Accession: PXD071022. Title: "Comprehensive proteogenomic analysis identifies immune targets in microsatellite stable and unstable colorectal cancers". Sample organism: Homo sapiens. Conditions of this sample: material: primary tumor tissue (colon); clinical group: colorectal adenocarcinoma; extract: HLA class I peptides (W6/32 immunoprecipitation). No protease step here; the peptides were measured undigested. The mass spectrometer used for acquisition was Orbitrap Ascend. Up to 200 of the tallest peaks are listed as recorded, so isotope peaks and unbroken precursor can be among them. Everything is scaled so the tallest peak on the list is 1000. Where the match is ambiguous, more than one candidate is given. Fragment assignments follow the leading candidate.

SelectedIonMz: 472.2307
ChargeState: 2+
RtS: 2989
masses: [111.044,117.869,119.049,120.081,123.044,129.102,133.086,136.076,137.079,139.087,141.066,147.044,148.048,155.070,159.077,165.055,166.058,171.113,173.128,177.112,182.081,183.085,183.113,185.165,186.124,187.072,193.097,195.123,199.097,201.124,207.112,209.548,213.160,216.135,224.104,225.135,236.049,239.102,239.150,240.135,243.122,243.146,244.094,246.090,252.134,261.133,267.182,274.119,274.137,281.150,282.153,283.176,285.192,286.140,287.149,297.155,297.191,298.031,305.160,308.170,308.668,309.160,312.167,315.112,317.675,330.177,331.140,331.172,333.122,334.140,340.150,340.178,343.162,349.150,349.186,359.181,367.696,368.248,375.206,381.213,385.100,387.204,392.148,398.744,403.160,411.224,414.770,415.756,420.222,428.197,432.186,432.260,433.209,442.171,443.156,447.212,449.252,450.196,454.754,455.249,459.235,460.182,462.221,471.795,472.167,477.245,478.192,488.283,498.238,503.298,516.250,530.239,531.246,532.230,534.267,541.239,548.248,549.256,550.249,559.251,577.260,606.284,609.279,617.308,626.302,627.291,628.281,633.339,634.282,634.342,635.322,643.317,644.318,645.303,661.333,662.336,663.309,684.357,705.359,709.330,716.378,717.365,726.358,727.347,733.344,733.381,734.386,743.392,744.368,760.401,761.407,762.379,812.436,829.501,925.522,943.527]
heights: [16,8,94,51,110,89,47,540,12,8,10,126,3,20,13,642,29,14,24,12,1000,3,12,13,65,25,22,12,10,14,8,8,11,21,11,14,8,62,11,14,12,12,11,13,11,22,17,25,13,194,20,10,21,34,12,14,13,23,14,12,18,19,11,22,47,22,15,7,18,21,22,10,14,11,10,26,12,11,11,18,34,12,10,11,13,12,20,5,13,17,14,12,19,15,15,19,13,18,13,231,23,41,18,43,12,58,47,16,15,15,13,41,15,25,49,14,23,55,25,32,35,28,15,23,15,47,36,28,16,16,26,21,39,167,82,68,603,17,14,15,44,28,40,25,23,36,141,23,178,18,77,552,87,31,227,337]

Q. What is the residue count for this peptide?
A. It has 9 residues.

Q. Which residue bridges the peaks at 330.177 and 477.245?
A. The gap equals 147.068 and corresponds to phenylalanine (F), which has a residue mass of 147.068.

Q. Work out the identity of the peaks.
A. 120.08 = Imm-F, 136.08 = Imm-Y, 137.08 = Imm-Y+i, 159.08 = GE-28 internal, 182.08 = y1, 183.09 = y1+i, 186.12 = b2, 187.07 = GE internal, 225.14 = b3-18, 243.15 = b3, 281.15 = y2, 282.15 = y2+i, 286.14 = GEV internal, 312.17 = b4-18, 330.18 = b4, 334.14 = FGE internal, 349.15 = GSFG internal, 420.22 = KGSF internal, 433.21 = FGEV internal, 449.25 = a5, 459.24 = b5-18, 477.25 = b5, 534.27 = b6, 645.30 = b7-18, 663.31 = b7, 734.39 = a8, 744.37 = b8-18, 762.38 = b8

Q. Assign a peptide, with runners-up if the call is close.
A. GKGSFGEVY
Assignment confidence: 99%
Other candidates: n/a

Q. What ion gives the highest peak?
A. The m/z 182.081 peak is y1, meaning the last residue (Y), charge 1+.

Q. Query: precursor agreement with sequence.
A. Expected m/z 472.2296; deviation +2.3 ppm.

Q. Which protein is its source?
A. Serine/threonine-protein kinase 25 (STK25, O00506), residues 27 to 35.